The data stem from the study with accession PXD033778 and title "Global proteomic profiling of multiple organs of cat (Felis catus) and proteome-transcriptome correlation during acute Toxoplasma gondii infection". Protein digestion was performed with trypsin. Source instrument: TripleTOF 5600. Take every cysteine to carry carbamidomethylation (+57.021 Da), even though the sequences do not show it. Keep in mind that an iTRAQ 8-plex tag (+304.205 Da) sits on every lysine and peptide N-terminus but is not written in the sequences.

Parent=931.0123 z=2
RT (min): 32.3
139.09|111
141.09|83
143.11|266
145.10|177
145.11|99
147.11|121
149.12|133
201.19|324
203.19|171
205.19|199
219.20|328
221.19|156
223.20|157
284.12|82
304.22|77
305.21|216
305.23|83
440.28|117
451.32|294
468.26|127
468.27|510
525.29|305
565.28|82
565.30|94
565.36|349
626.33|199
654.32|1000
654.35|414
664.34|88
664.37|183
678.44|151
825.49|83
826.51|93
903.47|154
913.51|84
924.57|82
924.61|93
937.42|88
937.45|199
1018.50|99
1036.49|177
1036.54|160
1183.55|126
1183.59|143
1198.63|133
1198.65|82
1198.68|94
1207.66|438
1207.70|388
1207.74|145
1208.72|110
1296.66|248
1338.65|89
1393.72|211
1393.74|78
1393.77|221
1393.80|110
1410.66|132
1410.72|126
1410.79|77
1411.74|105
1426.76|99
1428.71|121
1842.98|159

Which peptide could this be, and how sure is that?
YGEPGEVFINK
Reliability: 99%

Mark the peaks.
451.32 = y1; 565.36 = y2; 678.44 = y3; 924.57 = y5; 1207.70 = y8; 1393.77 = y10; 468.27 = b1; 525.29 = b2; 654.35 = b3; 937.45 = b6; 1036.54 = b7; 1183.59 = b8; 1296.66 = b9; 1410.72 = b10; 1018.50 = b7-H2O; 1393.72 = b10-NH3; 440.28 = a1; 626.33 = a3; 284.12 = internal-GEP; 305.21 = whole tag